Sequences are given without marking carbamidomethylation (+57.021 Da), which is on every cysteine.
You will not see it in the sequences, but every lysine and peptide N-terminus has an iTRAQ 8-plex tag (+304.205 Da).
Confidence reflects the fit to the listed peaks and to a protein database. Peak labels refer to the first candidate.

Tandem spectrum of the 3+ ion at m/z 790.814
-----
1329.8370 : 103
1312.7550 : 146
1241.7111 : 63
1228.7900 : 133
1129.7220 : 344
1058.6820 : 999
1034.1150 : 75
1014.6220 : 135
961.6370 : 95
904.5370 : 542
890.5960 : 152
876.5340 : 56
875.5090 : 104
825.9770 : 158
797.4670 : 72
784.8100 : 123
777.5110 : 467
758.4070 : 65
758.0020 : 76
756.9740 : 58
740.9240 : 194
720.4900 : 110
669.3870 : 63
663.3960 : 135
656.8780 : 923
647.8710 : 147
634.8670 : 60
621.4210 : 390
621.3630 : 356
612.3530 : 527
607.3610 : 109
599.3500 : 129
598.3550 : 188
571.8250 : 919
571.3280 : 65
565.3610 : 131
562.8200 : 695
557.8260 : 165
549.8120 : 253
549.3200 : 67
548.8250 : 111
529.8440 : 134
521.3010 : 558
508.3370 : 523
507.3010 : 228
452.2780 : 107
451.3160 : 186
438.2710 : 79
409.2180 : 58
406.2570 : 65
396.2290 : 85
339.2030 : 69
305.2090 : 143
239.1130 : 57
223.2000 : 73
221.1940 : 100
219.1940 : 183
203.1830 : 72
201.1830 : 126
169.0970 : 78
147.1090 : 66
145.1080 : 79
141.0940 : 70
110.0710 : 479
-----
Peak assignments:
ion	m/z
y8	1058.6820
b10 2+	656.8780
b8 2+	571.8250
b8-H2O 2+	562.8200
b7 2+	521.3010
b6	904.5370
b9-H2O 2+	612.3530
y2	508.3370
Imm-H	110.0710
y5	777.5110
y3	621.4210
b9 2+	621.3630
y9	1129.7220
b12 2+	740.9240
y1	451.3160
b14 2+	825.9770
y6	890.5960
b10-H2O 2+	647.8710
b10	1312.7550
tag ion	305.2090
b4	663.3960
y8 2+	529.8440
y10	1228.7900
y9 2+	565.3610
prec-H2O 3+	784.8100
y4	720.4900
b15 2+	875.5090
y11	1329.8370
y7	961.6370
PALGV internal	438.2710
AP internal	169.0970
b13 2+	797.4670
VAPA internal	339.2030
b1	406.2570
b9	1241.7111
HTVA internal	409.2180
HT internal	239.1130
ID: TSGIQLHTVAPALGVIGK (high)
Elemental formula: C93[13C]14H184N28[15N]2O29
Calculated mass: 2369.4256 Da
Bond coverage: 14 of 17
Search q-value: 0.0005
Observed mass: 2369.420 Da
Residues whose order the peaks leave open: S2-I4, Q5-L6

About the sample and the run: Source organism: Phaeodactylum tricornutum. Recorded for this sample: material: cells. Proteins were cut into peptides with trypsin. The peptides were measured on LTQ Orbitrap Velos.